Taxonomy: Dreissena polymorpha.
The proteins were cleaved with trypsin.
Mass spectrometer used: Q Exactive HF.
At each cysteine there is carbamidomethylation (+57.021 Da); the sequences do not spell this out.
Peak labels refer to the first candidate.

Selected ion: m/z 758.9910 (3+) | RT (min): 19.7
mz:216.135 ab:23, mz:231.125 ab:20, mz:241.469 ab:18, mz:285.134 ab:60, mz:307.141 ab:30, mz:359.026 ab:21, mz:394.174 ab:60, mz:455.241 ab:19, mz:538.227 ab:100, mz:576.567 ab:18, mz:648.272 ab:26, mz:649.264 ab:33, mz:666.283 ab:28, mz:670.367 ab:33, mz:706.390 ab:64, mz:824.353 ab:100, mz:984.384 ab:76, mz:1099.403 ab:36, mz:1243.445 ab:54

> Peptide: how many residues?
21 residues long.

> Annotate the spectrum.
{"216.14": "b2", "285.13": "HF internal", "307.14": "y2", "394.17": "y3", "455.24": "HFAV internal", "538.23": "y5", "648.27": "y6-18", "649.26": "y6-17", "666.28": "y6", "670.37": "b6", "824.35": "y8", "984.38": "y9", "1099.40": "y10", "1243.45": "y12"}

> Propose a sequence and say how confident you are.
SKHFAVTCTGSDCGTQGSSCK (99%)

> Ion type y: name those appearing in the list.
y2, y3, y5, y6, y8, y9, y10 and y12.

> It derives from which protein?
Uncharacterized protein (DPMN_031324, A0A9D4RH80), residues 2330 to 2350.

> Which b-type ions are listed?
b2 and b6.

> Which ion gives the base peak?
Ion y5 is the peak at m/z 538.227: the last 5 residues (GSSCK), charge 1+.